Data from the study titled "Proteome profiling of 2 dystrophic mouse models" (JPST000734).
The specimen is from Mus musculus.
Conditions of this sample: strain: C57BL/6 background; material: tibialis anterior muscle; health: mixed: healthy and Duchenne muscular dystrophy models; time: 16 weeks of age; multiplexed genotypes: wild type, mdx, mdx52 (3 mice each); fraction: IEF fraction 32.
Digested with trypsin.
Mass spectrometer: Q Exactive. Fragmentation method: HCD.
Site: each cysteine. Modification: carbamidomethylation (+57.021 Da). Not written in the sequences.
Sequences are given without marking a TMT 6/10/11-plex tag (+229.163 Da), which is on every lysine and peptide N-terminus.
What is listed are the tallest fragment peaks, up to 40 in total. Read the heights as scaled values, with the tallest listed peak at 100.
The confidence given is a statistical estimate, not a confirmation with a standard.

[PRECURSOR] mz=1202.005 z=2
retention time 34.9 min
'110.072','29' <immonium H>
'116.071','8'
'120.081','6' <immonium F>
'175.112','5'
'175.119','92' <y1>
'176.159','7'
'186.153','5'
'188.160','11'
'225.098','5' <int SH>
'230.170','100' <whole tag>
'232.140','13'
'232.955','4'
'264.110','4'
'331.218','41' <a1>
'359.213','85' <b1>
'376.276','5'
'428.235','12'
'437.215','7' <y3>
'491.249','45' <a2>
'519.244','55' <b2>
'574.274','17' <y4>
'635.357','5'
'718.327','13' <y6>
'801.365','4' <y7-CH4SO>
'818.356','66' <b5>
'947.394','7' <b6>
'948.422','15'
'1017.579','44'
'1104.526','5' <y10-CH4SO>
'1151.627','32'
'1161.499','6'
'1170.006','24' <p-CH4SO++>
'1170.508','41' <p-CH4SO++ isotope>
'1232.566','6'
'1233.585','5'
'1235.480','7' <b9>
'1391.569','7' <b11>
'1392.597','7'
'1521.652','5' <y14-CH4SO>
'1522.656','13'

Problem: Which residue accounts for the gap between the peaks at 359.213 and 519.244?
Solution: The interval measures 160.031 and matches cysteine (C) with carbamidomethylation, residue mass 160.031.

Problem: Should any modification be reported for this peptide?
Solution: Yes. Reportable: oxidation on M13.

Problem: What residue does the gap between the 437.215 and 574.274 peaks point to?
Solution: The match is histidine (H): gap 137.059, residue mass 137.059.

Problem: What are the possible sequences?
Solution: ECPSDECGAGVFM(ox)GSHFDR (high)